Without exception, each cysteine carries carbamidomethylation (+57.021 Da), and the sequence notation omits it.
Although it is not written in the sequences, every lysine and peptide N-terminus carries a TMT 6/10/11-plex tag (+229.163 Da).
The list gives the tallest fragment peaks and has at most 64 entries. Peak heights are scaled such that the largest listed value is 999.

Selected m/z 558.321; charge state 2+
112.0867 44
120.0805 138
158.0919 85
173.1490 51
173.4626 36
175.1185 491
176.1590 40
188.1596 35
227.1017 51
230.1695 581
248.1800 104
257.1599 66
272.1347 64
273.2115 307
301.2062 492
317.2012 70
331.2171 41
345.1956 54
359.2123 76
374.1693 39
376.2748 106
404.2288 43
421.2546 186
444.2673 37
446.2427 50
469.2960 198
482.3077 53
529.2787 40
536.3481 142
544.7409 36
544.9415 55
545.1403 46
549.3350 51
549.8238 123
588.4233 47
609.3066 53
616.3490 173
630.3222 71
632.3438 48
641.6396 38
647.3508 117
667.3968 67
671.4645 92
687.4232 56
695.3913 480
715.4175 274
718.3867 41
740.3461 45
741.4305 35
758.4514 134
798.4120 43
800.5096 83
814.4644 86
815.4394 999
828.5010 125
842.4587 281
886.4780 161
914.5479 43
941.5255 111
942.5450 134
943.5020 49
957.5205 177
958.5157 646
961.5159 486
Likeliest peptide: APAPEFVR [0.99]
Modifications: only the fixed ones
Chemical formula: C49[13C]4H83N12[15N]O13
Order not shown by the fragments: P4-E5
Matched peaks:
112.0867 44 immonium R-NH3
120.0805 138 immonium F
158.0919 85 y1-NH3
173.1490 51 n/a
173.4626 36 n/a
175.1185 491 y1
176.1590 40 n/a
188.1596 35 n/a
227.1017 51 internal-PE
230.1695 581 intact tag
248.1800 104 n/a
257.1599 66 y2-NH3
272.1347 64 n/a
273.2115 307 a1
301.2062 492 b1
317.2012 70 n/a
331.2171 41 n/a
345.1956 54 n/a
359.2123 76 n/a
374.1693 39 internal-PEF
376.2748 106 n/a
404.2288 43 y3-NH3
421.2546 186 y3
444.2673 37 n/a
446.2427 50 n/a
469.2960 198 b3
482.3077 53 n/a
529.2787 40 n/a
536.3481 142 n/a
544.7409 36 n/a
544.9415 55 n/a
545.1403 46 n/a
549.3350 51 n/a
549.8238 123 n/a
588.4233 47 n/a
609.3066 53 n/a
616.3490 173 n/a
630.3222 71 y5-NH3
632.3438 48 n/a
641.6396 38 n/a
647.3508 117 y5
667.3968 67 a5
671.4645 92 n/a
687.4232 56 n/a
695.3913 480 b5
715.4175 274 n/a
718.3867 41 y6
740.3461 45 n/a
741.4305 35 n/a
758.4514 134 n/a
798.4120 43 y7-NH3
800.5096 83 n/a
814.4644 86 a6
815.4394 999 y7
828.5010 125 n/a
842.4587 281 b6
886.4780 161 n/a
914.5479 43 n/a
941.5255 111 b7
942.5450 134 n/a
943.5020 49 n/a
957.5205 177 n/a
958.5157 646 n/a
961.5159 486 n/a

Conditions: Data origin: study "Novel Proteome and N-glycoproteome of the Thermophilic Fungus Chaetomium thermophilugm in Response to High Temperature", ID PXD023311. Origin (species): Thermochaetoides thermophila. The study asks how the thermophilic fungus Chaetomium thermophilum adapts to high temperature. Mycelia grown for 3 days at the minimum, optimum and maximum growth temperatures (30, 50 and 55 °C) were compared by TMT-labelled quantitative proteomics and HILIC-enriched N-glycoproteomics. The sample: strain: CGMCC 3.17990; material: mycelium; medium: CCM medium; time: 3 days growth; temperature: 30, 50 and 55 °C mixed in one TMT set; fraction: 4. The protease used was trypsin. Instrument: Q Exactive Plus, HCD.